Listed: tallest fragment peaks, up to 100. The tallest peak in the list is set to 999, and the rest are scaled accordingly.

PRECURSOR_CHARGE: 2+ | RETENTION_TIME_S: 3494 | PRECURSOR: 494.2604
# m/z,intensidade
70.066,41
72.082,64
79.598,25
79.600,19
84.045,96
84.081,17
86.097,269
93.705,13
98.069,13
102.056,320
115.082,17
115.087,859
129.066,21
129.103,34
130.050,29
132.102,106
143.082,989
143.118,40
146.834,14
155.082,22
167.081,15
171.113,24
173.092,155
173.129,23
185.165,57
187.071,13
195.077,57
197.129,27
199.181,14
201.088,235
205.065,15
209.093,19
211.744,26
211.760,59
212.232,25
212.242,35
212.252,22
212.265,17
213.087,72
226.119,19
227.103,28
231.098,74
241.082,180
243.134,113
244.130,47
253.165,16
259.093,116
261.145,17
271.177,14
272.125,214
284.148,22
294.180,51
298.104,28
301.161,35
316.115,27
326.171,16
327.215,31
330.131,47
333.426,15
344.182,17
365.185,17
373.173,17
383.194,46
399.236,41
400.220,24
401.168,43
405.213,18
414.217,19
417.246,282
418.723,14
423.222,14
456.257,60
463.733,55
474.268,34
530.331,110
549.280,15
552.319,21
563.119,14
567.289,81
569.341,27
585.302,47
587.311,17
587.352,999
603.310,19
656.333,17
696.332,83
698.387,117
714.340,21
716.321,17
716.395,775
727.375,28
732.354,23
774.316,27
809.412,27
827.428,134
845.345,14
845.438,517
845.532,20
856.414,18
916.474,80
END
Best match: AAEEGLREL [almost certain, 99%]
PTMs: none
Precursor error: +3.0 ppm
Explained intensity: 82%
Source protein: Death-associated protein kinase 3 (DAPK3, O43293)
Taxon: Homo sapiens
Measured neutral mass: 986.506 Da
Peak labels: 587.352: y5 | 143.082: b2 | 115.087: a2 | 716.395: y6 | 845.438: y7 | 102.056: immonium E | 417.246: y3 | 86.097: immonium L/I | 201.088: internal-AE | 272.125: b3 | 241.082: internal-EE-H2O | 173.092: internal-AE-CO | 827.428: y7-H2O | 698.387: y6-H2O | 259.093: internal-EE | 243.134: y2-H2O | 530.331: y4 | 132.102: y1 | 84.045: immonium E-H2O | 916.474: y8 | 231.098: internal-EE-CO | 456.257: internal-EGLR | 294.180: y5++ | 330.131: internal-AEE | 244.130: a3 | 401.168: b4 | 399.236: y3-H2O | 143.118: internal-GL-CO | 327.215: internal-GLR | 298.104: internal-EEG-H2O | 727.375: b7 | 569.341: y5-H2O | 316.115: internal-EEG | 171.113: internal-GL | 400.220: y3-NH3 | 414.217: y7-H2O++ | 856.414: b8 | 261.145: y2 | 373.173: a4 | 423.222: y7++ | 187.071: internal-EG

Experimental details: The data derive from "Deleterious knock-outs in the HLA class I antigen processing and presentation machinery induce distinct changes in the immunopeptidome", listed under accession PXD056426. Sample organism: Homo sapiens. Recorded for this sample: strain: HAP1; material: cultured cells; extract: HLA class I immunopeptides (W6/32 immunoprecipitation). The workflow contained no protease digestion step. How were the spectra acquired? On Q Exactive HF, using HCD.